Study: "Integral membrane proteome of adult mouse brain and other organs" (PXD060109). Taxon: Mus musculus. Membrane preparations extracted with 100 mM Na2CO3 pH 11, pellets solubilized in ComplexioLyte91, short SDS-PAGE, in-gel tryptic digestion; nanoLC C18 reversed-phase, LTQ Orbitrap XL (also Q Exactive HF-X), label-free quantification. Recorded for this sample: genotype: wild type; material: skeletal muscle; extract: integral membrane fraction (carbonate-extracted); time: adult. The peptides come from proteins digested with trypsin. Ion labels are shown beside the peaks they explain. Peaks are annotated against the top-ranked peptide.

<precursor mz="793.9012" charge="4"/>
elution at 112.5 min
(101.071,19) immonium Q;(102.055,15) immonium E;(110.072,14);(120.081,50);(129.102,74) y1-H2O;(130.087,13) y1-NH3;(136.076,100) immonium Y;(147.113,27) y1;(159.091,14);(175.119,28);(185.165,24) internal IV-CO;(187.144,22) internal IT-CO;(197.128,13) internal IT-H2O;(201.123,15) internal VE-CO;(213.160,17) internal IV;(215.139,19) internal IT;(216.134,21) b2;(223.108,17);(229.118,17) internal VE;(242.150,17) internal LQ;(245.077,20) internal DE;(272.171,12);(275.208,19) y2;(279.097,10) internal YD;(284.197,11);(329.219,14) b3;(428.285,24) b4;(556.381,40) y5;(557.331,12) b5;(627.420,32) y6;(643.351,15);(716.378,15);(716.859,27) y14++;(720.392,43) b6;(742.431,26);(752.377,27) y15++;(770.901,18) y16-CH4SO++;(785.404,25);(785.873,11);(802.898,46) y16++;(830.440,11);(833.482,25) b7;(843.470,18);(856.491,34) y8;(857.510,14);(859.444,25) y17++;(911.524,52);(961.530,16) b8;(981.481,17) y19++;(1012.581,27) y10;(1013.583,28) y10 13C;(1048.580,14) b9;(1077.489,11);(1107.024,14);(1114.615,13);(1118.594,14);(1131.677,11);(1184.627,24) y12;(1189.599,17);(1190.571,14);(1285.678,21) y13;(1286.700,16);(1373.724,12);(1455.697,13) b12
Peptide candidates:
#1 SKIVEYLQSYDEITAM(ox)TGDGVNDAPALKK - high, 99%
Mods: oxidation on M16
Molecular formula: C138H222N34O49S
Calculated monoisotopic mass: 3171.5646 Da
Error: +3.5 ppm
Backbone bonds with an ion: 21 of 28
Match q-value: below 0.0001
Source protein: Sarcoplasmic/endoplasmic reticulum calcium ATPase 1 (Atp2a1, Q8R429)
Protein's organism: Mus musculus
Residues whose order the peaks leave open: S1-K2, D11-E12, G18-D19, G20-V21, N22-D23, P25-L27